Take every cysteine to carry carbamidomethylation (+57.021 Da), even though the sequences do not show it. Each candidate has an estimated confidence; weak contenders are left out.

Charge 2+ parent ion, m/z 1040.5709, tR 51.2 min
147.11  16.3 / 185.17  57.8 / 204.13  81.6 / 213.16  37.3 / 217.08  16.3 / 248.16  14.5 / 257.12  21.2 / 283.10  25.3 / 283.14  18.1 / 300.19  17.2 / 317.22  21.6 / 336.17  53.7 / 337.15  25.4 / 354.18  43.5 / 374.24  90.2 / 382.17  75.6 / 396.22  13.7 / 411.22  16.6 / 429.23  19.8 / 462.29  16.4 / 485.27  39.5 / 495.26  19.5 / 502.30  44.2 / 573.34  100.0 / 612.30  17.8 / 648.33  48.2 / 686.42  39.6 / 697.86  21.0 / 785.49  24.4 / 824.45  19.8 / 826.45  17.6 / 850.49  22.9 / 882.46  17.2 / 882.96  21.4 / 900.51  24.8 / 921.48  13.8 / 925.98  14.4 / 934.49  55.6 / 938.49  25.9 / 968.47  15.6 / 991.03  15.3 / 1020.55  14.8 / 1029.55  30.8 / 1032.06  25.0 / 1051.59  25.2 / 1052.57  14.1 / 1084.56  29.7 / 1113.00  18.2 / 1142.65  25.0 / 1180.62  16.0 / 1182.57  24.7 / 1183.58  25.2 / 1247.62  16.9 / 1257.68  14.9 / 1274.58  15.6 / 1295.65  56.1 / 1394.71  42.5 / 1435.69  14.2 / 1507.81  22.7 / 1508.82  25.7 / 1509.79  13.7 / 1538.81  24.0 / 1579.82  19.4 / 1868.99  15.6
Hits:
#1 VISELN(-17.03)GKNIEDVIAQGIGK | 55%
#2 VISELNGKN(-17.03)IEDVIAQGIGK | 20%
Measured neutral mass: 2079.127 Da
Peak annotations, taking the likeliest candidate: 147.11 y1 | 204.13 y2 | 317.22 y3 | 374.24 y4 | 502.30 y5 | 573.34 y6 | 686.42 y7 | 785.49 y8 | 900.51 y9 | 1029.55 y10 | 1142.65 y11 | 1538.81 y15 | 826.45 y16++ | 934.49 y18++ | 991.03 y19++ | 213.16 b2 | 300.19 b3 | 429.23 b4 | 824.45 b8 | 938.49 b9 | 1051.59 b10 | 1180.62 b11 | 1295.65 b12 | 648.33 b12++ | 1394.71 b13 | 697.86 b13++ | 1507.81 b14 | 882.46 b17++ | 485.27 y5-NH3 | 925.98 y18-NH3++ | 411.22 b4-H2O | 921.48 b9-NH3 | 185.17 a2 | 1032.06 p-NH3++ | 217.08 int. SE | 257.12 int. AQG | 283.14 int. N(-17.03)GK | 396.22 int. LN(-17.03)GK | 882.96 b17++ M+1 | 1508.82 b14 M+1

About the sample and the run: The sample is from Homo sapiens. Conditions of this sample: strain: HEK293T; material: cells; treatment: paclitaxel (mitotic arrest); time: mitosis; medium: DMEM with 10% fetal bovine serum; extract: anti-FLAG immunoprecipitation, in-gel digest. Digestion enzyme: trypsin. Instrument used: Q Exactive HF. Fragmentation used: HCD.